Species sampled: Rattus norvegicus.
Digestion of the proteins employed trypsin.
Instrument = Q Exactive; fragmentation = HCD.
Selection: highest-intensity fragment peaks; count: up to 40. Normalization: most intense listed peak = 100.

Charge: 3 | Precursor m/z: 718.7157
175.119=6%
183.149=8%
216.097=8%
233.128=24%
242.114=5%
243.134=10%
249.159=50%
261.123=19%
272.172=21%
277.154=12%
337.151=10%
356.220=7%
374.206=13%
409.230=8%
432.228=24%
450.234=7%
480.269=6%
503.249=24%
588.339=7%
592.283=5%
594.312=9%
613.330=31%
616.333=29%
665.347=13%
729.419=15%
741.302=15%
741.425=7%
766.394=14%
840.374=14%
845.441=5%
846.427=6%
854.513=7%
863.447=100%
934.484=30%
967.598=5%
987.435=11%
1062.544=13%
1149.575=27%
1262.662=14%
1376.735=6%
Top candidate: YLPYLELLSQAPTANAHPR
How sure: confident
Formula: C99H152N26O28
Precursor error: -0.8 ppm
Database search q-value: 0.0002
Source protein: Receptor-type tyrosine-protein phosphatase N2 (Ptprn2, Q63475)
Protein positions: 153-171
Observed mass: 2153.125 Da
Stretches of unproven order: Y1-L2, Y4-L7
Fragment ions:
| m/z | ion |
|---|---|
| 175.119 | y1 |
| 216.097 | internal SQ |
| 233.128 | internal PY-CO |
| 243.134 | internal LE |
| 249.159 | a2 |
| 261.123 | internal PY |
| 272.172 | y2 |
| 277.154 | b2 |
| 356.220 | internal LEL |
| 374.206 | b3 |
| 409.230 | y3 |
| 432.228 | y8²⁺ |
| 480.269 | y4 |
| 503.249 | internal PYLE |
| 592.283 | internal PTANAH |
| 594.312 | y5 |
| 616.333 | internal PYLEL |
| 665.347 | y6 |
| 729.419 | internal PYLELL |
| 766.394 | y7 |
| 845.441 | y8-H2O |
| 846.427 | y8-NH3 |
| 863.447 | y8 |
| 934.484 | y9 |
| 1062.544 | y10 |
| 1149.575 | y11 |
| 1262.662 | y12 |